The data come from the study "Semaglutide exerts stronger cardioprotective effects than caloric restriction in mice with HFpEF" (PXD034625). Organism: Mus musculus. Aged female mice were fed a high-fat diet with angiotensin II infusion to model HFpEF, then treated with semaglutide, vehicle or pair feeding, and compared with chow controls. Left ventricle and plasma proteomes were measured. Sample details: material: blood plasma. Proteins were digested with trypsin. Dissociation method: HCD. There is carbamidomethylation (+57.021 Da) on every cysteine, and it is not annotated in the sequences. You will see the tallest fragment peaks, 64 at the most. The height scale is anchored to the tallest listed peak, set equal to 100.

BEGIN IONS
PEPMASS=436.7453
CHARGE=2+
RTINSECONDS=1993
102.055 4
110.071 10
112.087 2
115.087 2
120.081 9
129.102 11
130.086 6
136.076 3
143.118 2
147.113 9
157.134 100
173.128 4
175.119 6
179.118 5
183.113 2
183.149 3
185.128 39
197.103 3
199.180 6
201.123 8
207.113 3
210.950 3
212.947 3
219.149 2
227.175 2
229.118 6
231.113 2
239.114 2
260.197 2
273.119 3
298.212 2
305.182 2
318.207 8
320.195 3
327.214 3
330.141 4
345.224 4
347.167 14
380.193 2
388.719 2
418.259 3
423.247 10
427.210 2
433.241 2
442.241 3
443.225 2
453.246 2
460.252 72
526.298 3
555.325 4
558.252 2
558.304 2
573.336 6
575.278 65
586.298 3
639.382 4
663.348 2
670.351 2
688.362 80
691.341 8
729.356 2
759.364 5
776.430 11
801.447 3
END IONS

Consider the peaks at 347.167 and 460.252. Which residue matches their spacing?
Subtraction gives 113.085, which matches the residue mass of leucine or isoleucine (L/I) (113.084).

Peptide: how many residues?
Number of residues: 8.

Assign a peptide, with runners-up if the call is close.
ALLDIGRD
Probability correct: 99%

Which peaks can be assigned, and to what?
347.17 y3; 460.25 y4; 575.28 y5; 688.36 y6; 801.45 y7; 185.13 b2; 298.21 b3; 273.12 y2-NH3; 330.14 y3-NH3; 442.24 y4-H2O; 443.23 y4-NH3; 558.25 y5-NH3; 670.35 y6-H2O; 157.13 a2; 199.18 int. LL-CO; 201.12 int. LD-CO; 227.18 int. LL; 229.12 int. LD; 327.21 int. IGR; 112.09 Imm-R-NH3

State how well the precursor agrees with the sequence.
The computed m/z is 436.7454; the error is therefore -0.3 ppm.

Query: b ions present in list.
b2 and b3.

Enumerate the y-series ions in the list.
y3, y4, y5, y6 and y7.